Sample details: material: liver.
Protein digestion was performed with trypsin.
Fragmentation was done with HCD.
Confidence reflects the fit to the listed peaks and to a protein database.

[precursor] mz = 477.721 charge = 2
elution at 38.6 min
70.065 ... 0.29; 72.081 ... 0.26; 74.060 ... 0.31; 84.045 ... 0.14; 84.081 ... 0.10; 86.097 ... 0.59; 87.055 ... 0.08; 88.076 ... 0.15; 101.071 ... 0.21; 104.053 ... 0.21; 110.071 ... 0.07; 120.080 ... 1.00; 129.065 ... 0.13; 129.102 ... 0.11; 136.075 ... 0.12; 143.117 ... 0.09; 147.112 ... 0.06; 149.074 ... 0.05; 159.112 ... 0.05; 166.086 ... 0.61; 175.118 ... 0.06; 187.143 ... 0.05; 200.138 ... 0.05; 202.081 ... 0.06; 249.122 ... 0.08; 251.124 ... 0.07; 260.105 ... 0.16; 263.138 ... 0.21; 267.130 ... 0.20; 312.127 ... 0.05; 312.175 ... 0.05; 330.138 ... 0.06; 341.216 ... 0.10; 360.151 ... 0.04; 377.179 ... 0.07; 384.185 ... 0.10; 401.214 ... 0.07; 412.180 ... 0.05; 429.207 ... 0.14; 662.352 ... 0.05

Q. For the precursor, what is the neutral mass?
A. 953.427 Da = 2 × (m/z − 1.00728).

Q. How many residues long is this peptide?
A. A total of 9 residues.

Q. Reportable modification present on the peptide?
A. No, there is none to report.

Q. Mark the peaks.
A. y1 +F (166.086) | y2 +T (267.130) | b2 +AG (129.065) | b4 +SN (330.138) | b5 +V (429.207) | y2-H2O (249.122) | y3-H2O (377.179) | b4-H2O (312.127) | b5-NH3 (412.180) | a2 (101.071) | a5 (401.214) | int. SN (202.081) | int. MQ (260.105) | imm(V) (72.081) | imm(T) (74.060) | imm(Q-NH3) (84.045) | imm(N) (87.055) | imm(M) (104.053) | imm(F) (120.080)

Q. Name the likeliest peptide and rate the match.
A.
1. AGSNVMQTF (almost certain, 99%)

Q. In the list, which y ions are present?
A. y1 and y2.